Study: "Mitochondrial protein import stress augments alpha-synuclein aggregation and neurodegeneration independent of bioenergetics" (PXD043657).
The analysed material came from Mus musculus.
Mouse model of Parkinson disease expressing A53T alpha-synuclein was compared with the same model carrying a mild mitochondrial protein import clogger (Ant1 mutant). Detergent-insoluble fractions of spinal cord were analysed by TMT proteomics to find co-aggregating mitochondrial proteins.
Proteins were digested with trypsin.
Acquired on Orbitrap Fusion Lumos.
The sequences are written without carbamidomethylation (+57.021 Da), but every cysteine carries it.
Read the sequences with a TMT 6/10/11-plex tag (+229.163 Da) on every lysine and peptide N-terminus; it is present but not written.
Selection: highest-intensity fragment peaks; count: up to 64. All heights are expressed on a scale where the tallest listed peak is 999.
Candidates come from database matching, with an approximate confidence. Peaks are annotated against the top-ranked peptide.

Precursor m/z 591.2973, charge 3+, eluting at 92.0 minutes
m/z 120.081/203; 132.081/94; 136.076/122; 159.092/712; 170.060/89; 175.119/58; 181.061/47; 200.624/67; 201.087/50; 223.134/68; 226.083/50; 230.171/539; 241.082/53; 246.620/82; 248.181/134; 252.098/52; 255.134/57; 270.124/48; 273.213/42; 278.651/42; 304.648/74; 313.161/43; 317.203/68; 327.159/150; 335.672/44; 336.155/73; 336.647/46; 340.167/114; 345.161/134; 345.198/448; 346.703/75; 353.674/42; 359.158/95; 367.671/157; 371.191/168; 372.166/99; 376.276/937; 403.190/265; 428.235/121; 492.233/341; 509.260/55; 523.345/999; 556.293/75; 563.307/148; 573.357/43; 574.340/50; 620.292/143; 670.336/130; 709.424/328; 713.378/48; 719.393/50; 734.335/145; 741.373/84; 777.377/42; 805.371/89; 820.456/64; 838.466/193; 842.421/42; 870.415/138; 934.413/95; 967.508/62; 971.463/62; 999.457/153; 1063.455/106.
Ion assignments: 376.28 -> y1, 523.35 -> y2, 709.42 -> y3, 838.47 -> y4, 967.51 -> y5, 345.20 -> b1, 492.23 -> b2, 620.29 -> b3, 734.34 -> b4, 805.37 -> b5, 934.41 -> b6, 1063.46 -> b7, 346.70 -> y3-NH3 2+, 820.46 -> y4-H2O, 428.24 -> b2-CH4SO, 556.29 -> b3-CH4SO, 670.34 -> b4-CH4SO, 741.37 -> b5-CH4SO, 870.42 -> b6-CH4SO, 999.46 -> b7-CH4SO, 317.20 -> a1, 777.38 -> a5, 201.09 -> int AE, 120.08 -> imm F, 159.09 -> imm W, 230.17 -> intact tag
Peptide matches: {"N(deam)M(ox)QNAEEWFK": 0.99}
Elemental formula: C73[13C]8H120N16[15N]2O24S
Explained intensity: 67%
Bonds covered: 9 of 9
Source protein: Neurofilament light polypeptide (Nefl, P08551)
Protein positions: 273-282
Species: Mus musculus
Measured neutral mass: 1770.870 Da